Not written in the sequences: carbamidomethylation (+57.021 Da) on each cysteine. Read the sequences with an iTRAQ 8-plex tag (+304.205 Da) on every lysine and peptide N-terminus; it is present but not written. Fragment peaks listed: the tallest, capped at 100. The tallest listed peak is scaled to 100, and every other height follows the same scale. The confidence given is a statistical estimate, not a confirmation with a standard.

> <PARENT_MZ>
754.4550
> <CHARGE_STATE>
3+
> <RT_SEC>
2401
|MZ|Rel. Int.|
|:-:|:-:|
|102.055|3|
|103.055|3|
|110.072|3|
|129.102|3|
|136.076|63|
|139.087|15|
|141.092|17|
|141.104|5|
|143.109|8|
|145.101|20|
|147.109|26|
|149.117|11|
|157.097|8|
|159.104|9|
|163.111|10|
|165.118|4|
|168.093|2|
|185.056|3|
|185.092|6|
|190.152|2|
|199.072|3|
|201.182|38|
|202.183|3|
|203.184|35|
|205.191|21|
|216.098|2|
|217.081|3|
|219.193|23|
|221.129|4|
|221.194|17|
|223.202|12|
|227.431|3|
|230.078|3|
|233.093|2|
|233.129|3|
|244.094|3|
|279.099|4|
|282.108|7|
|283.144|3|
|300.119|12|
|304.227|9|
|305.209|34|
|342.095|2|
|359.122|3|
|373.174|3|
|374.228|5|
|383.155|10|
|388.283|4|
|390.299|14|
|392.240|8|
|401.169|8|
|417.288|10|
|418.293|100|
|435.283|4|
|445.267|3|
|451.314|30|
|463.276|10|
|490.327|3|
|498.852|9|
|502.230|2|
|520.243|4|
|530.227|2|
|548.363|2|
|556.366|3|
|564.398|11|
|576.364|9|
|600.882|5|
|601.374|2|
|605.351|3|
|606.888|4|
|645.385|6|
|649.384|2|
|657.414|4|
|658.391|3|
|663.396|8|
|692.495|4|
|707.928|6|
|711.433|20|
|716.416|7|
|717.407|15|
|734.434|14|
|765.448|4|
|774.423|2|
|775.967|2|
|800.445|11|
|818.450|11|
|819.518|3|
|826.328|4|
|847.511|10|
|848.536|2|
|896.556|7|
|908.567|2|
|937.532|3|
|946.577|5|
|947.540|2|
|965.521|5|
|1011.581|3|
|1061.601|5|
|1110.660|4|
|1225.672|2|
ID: SALSALVN[+0.9840]GKPYK [99%]
PTMs: deamidation on N8
Elemental formula: C82[13C]21H173N24[15N]3O28
Theoretical neutral mass: 2260.3559 Da
Precursor error: -5.6 ppm
Share of listed intensity explained: 28%
Precursor neutral mass: 2260.343 Da
Interpreted peaks: 136.076 Y immonium | 305.209 cleaved tag | 392.240 b(1) | 435.283 a(2) | 445.267 b(2)-H2O | 451.314 y(1) | 463.276 b(2) | 548.363 a(3) | 576.364 b(3) | 600.882 y(5)²⁺ | 605.351 int(N[+0.9840]GK) | 645.385 b(4)-H2O | 658.391 y(6)²⁺ | 663.396 b(4) | 707.928 y(7)²⁺ | 711.433 y(3) | 716.416 b(5)-H2O | 734.434 b(5) | 775.967 b(10)²⁺ | 819.518 a(6) | 847.511 b(6) | 946.577 b(7) | 1061.601 b(8)

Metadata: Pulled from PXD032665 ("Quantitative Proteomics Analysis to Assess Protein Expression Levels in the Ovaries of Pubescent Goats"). Species: Capra hircus. Enzyme used for proteolysis: trypsin. Instrument used: Q Exactive HF.